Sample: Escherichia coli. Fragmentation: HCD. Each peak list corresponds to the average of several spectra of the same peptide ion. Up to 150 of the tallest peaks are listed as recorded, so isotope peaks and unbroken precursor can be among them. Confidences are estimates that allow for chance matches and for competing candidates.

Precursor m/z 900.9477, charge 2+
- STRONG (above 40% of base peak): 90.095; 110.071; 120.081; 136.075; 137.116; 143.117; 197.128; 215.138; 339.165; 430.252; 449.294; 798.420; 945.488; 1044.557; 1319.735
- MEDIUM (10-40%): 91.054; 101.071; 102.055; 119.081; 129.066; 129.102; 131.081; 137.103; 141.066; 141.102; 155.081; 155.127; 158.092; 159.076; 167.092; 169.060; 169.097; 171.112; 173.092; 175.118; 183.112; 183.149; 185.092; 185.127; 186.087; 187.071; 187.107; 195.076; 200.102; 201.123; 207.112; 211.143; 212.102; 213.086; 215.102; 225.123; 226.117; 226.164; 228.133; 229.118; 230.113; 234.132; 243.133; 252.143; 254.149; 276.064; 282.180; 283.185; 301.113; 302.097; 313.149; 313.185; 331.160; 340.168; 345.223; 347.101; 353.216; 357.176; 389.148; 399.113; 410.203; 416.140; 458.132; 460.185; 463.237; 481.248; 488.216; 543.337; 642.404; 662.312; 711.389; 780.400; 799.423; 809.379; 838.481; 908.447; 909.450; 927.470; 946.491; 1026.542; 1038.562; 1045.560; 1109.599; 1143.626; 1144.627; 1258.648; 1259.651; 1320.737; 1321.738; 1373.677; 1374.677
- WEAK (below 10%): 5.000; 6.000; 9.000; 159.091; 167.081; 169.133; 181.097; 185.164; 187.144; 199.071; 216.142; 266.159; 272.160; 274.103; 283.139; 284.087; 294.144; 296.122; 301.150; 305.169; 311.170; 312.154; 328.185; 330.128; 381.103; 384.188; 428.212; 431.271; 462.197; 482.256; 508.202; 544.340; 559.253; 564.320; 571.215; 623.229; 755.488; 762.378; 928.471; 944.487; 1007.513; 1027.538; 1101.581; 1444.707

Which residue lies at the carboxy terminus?
Lysine, K.

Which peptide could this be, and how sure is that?
ELNADDVVFSFDR[Label:13C(6)15N(4)]QK[Label:13C(6)15N(2)] [0.99]

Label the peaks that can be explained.
y1 (155.13), y2 (283.19), y3 (449.29), y4 (564.32), y5 (711.39), y6 (798.42), y7 (945.49), y8 (1044.56), y9 (1143.63), y10 (1258.65), y11 (1373.68), y12 (1444.71), b2 (243.13), b3 (357.18), b4 (428.21), y1-18 (137.12), y2-17 (266.16), y7-18 (927.47), y8-18 (1026.54), b2-18 (225.12), b3-18 (339.17), b4-18 (410.20), a1 (102.06), a2 (215.14), internal-NAD (301.11), internal-ADD (302.10), internal-DDV (330.13), internal-NADD (416.14), internal-VFSF (481.25), imm. Q (101.07), imm. F (120.08), a2 13C (216.14), b3-18 13C (340.17), internal-VFSF 13C (482.26), y6 13C (799.42), y7-18 13C (928.47), y7 13C (946.49), y8-18 13C (1027.54), y8 13C (1045.56), y9 13C (1144.63), y10 13C (1259.65), y11 13C (1374.68)

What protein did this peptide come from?
Dipeptide-binding protein (dppA, P23847), residues 112 to 126.